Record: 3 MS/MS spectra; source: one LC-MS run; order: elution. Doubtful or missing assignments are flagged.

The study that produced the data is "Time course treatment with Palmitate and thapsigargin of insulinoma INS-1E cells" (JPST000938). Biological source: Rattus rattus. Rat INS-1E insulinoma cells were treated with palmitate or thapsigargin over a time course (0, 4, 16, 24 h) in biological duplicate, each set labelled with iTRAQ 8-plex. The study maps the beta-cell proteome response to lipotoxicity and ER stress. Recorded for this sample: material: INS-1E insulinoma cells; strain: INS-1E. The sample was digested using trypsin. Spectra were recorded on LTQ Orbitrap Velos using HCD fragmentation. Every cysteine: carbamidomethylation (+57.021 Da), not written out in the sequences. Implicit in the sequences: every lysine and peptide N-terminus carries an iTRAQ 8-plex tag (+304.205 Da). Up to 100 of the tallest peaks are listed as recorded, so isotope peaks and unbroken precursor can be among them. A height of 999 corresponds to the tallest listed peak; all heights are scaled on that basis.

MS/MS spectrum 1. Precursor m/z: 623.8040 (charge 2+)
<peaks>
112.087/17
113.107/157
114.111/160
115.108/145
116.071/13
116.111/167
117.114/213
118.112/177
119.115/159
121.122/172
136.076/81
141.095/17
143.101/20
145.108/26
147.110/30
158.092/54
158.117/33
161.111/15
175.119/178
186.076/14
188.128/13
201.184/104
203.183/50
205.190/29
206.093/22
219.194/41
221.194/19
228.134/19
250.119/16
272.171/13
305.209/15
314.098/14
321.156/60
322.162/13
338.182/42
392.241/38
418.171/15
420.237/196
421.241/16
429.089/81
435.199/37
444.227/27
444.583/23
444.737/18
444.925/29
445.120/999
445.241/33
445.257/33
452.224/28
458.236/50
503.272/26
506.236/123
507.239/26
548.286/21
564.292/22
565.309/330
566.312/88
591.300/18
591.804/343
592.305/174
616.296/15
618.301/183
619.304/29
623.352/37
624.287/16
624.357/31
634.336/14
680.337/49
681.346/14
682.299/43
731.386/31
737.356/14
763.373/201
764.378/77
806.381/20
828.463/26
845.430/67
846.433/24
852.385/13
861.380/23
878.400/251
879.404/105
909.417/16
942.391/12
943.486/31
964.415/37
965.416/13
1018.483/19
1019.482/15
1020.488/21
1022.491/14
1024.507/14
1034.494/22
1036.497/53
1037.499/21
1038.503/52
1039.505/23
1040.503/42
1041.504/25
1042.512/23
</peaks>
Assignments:
m/z 175.119: y1 +R
m/z 338.182: y2 +Y
m/z 452.224: y3 +N
m/z 565.309: y4 +L
m/z 680.337: y5 +D
m/z 420.237: b1 +D
m/z 682.299: b3 +M(ox)D
m/z 909.417: b5 +LN
m/z 158.092: y1-17
m/z 321.156: y2-17
m/z 435.199: y3-17
m/z 548.286: y4-17
m/z 763.373: y6-64
m/z 503.272: b2-64
m/z 618.301: b3-64
m/z 731.386: b4-64
m/z 845.430: b5-64
m/z 392.241: a1
m/z 591.804: parent-64^2
m/z 112.087: immonium R-17
m/z 136.076: immonium Y
m/z 305.209: tag ion
m/z 113.107: reporter
m/z 114.111: reporter
m/z 115.108: reporter
m/z 116.111: reporter
m/z 117.114: reporter
m/z 118.112: reporter
m/z 119.115: reporter
m/z 121.122: reporter
m/z 322.162: y2-17 isotope
m/z 421.241: b1 isotope
m/z 566.312: y4 isotope
m/z 592.305: parent-64^2 isotope
m/z 619.304: b3-64 isotope
m/z 681.346: y5 isotope
m/z 764.378: y6-64 isotope
m/z 846.433: b5-64 isotope
Possible sequences: {"DM(ox)DLNYR": "good, 95%"}

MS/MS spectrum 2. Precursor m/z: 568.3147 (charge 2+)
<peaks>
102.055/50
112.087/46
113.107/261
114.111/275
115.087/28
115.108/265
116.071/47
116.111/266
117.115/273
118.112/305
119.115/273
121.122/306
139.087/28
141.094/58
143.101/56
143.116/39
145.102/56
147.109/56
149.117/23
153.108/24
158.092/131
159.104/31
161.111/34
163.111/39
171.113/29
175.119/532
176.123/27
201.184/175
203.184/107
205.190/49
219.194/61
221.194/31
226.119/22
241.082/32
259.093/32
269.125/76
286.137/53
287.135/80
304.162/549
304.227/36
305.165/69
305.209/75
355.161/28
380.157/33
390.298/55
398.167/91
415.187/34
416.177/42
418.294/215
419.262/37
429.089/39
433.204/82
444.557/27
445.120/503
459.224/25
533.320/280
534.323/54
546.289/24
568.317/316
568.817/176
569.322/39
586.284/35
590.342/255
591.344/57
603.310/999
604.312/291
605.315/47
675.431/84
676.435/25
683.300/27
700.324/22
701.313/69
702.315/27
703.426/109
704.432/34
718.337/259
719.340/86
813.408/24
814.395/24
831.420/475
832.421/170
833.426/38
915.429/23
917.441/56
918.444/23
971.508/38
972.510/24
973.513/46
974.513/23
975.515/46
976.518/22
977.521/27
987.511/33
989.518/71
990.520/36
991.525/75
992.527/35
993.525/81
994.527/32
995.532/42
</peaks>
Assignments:
m/z 175.119: y1 +R
m/z 304.162: y2 +E
m/z 433.204: y3 +E
m/z 546.289: y4 +I
m/z 603.310: y5 +G
m/z 718.337: y6 +D
m/z 418.294: b1 +I
m/z 533.320: b2 +D
m/z 590.342: b3 +G
m/z 703.426: b4 +I
m/z 158.092: y1-17
m/z 287.135: y2-17
m/z 416.177: y3-17
m/z 586.284: y5-17
m/z 700.324: y6-18
m/z 701.313: y6-17
m/z 390.298: a1
m/z 675.431: a4
m/z 568.317: parent^2
m/z 143.116: int GI-28
m/z 171.113: int GI
m/z 241.082: int EE-18
m/z 259.093: int EE
m/z 286.137: int DGI
m/z 415.187: int DGIE
m/z 102.055: immonium E
m/z 112.087: immonium R-17
m/z 305.209: tag ion
m/z 113.107: reporter
m/z 114.111: reporter
m/z 115.108: reporter
m/z 116.111: reporter
m/z 117.115: reporter
m/z 118.112: reporter
m/z 119.115: reporter
m/z 121.122: reporter
m/z 176.123: y1 isotope
m/z 305.165: y2 isotope
m/z 534.323: b2 isotope
m/z 568.817: parent^2 isotope
m/z 569.322: parent^2 2nd isotope
m/z 591.344: b3 isotope
m/z 604.312: y5 isotope
m/z 605.315: y5 2nd isotope
m/z 676.435: a4 isotope
m/z 702.315: y6-17 isotope
m/z 704.432: b4 isotope
m/z 719.340: y6 isotope
Possible sequences: {"IDGIEER": "tentative, 60%", "LDGLEER": "speculative, 35%"}

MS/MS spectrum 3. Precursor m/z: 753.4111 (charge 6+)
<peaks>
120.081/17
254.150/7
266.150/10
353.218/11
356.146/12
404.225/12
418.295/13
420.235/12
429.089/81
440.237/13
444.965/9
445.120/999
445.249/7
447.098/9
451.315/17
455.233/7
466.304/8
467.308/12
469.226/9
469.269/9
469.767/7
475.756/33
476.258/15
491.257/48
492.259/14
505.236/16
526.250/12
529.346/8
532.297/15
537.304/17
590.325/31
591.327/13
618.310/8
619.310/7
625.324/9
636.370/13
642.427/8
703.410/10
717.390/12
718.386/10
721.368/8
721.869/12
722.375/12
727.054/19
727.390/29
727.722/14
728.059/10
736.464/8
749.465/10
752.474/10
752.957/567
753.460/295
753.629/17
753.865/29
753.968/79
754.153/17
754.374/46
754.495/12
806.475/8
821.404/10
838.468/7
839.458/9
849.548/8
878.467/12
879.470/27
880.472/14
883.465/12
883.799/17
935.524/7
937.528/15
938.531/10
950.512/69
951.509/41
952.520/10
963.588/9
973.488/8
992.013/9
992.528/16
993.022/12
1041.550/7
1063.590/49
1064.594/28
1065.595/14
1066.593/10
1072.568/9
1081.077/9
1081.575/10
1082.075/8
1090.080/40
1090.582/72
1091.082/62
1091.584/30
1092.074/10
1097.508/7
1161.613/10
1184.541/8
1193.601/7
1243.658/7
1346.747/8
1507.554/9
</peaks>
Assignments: none
Possible sequences: unknown